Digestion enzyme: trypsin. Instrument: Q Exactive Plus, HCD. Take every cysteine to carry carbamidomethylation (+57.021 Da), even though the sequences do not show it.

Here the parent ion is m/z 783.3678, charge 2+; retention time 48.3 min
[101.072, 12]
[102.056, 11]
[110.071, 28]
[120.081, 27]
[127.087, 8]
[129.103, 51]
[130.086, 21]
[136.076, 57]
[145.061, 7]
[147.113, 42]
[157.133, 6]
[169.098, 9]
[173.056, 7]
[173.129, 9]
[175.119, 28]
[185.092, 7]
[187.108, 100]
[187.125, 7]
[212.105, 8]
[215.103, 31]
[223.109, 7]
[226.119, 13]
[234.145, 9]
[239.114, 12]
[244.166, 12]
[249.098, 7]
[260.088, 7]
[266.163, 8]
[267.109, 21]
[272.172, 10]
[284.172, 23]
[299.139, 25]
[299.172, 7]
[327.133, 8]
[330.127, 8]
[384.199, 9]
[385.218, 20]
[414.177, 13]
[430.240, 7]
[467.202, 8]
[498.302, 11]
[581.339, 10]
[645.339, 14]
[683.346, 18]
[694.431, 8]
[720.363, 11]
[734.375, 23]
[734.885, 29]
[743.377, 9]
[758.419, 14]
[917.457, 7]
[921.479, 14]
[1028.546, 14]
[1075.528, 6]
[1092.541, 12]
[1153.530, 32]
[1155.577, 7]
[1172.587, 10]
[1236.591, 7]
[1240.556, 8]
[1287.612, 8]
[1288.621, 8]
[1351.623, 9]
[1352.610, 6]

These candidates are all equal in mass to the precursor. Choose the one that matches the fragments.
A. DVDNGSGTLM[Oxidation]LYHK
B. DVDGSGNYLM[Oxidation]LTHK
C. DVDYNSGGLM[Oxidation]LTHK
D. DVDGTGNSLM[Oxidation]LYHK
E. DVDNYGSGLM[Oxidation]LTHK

B

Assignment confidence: 99%
Marked peaks:
a2 187.108
immonium Y 136.076
y1-H2O 129.103
y1 147.113
b2 215.103
immonium H 110.071
y2 284.172
y1-NH3 130.086
y3 385.218
y6 758.419
y5 645.339
y7 921.479
y9-CH4SO 1028.546
y9 1092.541
internal-TH 239.114
y4 498.302
y5-CH4SO 581.339
y12 1351.623
b3 330.127
y11 1236.591
internal-GS 145.061
internal-DGS 260.088
internal-DG 173.056
y9-NH3 1075.528